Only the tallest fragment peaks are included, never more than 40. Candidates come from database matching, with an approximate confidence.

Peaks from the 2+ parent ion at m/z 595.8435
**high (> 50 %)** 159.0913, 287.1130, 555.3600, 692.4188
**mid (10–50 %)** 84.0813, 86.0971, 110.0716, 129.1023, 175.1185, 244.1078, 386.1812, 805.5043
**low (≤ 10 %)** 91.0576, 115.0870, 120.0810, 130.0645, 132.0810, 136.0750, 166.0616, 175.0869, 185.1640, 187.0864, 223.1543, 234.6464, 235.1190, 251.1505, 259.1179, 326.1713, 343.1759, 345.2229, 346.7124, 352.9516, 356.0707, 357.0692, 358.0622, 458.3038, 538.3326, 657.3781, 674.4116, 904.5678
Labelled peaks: 175.1185 y1, 345.2229 y3, 458.3038 y4, 555.3600 y5, 692.4188 y6, 346.7124 y6++, 805.5043 y7, 904.5678 y8, 287.1130 b2, 386.1812 b3, 538.3326 y5-NH3, 259.1179 a2, 223.1543 int(IH-CO), 235.1190 int(HP), 251.1505 int(IH), 86.0971 immonium L/I, 110.0716 immonium H, 159.0913 immonium W
Match: [Carbamyl]-GWVIHPLGLR [99%]
Molecular formula: C56H87N17O12 | Precursor error: +0.4 ppm | Intensity explained: 78% | Source protein: Band 3 anion transport protein (SLC4A1, P02730) | Protein positions: 647-656

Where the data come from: Taxon: Homo sapiens. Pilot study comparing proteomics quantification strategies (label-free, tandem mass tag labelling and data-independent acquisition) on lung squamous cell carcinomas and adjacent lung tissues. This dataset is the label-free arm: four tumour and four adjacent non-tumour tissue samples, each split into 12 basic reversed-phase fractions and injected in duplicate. The sample: material: lung tissue; clinical group: lung squamous cell carcinoma tumor; method: label-free LC-MS/MS, Q Exactive, basic reversed-phase fractionation; fraction: bRPLC fraction 02. Peptides were produced with trypsin as the protease. Note that fragmentation was by HCD.